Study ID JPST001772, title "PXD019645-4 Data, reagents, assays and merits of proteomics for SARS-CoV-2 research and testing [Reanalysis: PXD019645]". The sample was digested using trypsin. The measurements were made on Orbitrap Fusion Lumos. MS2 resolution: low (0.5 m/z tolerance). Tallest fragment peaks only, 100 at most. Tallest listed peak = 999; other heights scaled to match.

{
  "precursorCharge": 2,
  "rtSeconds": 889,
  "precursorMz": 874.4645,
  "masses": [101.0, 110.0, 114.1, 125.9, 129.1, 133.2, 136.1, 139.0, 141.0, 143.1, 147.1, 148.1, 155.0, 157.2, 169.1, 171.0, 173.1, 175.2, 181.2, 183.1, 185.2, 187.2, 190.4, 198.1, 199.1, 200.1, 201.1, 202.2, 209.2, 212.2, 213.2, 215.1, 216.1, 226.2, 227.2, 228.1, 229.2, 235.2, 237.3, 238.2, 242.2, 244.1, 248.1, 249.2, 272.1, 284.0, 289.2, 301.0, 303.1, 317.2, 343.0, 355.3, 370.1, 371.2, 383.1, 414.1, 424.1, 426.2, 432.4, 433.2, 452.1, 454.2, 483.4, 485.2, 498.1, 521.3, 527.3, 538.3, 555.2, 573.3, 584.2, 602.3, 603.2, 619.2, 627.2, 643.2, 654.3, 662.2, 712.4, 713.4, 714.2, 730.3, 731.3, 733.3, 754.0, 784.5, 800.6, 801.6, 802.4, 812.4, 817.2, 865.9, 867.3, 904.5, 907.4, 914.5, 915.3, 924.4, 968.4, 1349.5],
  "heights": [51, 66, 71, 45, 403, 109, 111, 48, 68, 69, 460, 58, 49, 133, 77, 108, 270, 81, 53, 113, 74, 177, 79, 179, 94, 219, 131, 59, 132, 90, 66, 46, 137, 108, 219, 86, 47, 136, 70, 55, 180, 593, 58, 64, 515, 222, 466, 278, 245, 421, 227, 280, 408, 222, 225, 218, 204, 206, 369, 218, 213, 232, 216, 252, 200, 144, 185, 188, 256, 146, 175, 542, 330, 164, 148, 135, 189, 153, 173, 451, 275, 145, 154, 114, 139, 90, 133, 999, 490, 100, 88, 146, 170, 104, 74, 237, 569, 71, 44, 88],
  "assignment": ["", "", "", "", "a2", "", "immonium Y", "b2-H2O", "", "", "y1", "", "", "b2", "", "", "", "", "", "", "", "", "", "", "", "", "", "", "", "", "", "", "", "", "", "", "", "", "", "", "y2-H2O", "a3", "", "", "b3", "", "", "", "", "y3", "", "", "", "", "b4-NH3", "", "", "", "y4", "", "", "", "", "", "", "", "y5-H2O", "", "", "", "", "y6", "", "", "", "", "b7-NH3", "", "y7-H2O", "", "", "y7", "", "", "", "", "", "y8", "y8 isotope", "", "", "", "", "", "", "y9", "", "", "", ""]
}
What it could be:
  VGDQSLAYIAQGLDGLK | 99%
PTMs: none | Formula: C77H126N20O26 | Matched intensity: 34% | Backbone bonds with an ion: 9 of 16 | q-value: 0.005 | Order taken from the database: V1-G2, Q4-Y8, G12-L13, G15-L16